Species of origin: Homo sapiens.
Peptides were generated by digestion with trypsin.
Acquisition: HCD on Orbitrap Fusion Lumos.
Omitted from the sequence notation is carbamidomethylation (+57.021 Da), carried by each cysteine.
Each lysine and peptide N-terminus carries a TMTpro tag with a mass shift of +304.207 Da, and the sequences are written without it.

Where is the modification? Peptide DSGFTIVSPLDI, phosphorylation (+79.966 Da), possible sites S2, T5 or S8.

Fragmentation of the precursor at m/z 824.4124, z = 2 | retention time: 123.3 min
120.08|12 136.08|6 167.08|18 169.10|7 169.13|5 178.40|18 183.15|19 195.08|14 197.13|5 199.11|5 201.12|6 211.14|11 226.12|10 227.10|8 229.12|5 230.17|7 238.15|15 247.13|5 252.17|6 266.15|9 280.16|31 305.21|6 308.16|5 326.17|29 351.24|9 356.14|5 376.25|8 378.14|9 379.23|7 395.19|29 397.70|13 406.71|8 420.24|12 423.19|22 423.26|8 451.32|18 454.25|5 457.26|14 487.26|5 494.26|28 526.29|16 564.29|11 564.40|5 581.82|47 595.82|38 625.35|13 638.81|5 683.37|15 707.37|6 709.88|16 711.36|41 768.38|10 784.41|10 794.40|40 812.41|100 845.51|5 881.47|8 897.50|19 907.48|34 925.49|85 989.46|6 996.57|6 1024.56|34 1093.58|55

The modification sits at S8, so the peptide is DSGFTIVS[Phospho]PLDI. Modification at S8 explains b5 at 812.41, b6 at 925.49 and b7 at 1024.56; modification at T5 does not. S8, not S2, is consistent with b4 at 711.36, b5 at 812.41 and b6 at 925.49.

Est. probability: 99%
Fragment assignments: 120.08 = F immonium, 183.15 = internal-PL-CO, 211.14 = internal-PL, 229.12 = y2-H2O, 247.13 = y2, 305.21 = whole tag, 326.17 = internal-PLD, 378.14 = internal-S[Phospho]PL, 420.24 = b1, 457.26 = y4, 526.29 = y5-H3PO4, 564.29 = b3, 625.35 = y6-H3PO4, 683.37 = a4, 711.36 = b4, 784.41 = a5, 794.40 = b5-H2O, 812.41 = b5, 897.50 = a6, 907.48 = b6-H2O, 925.49 = b6, 996.57 = a7, 1024.56 = b7, 1093.58 = b8-H3PO4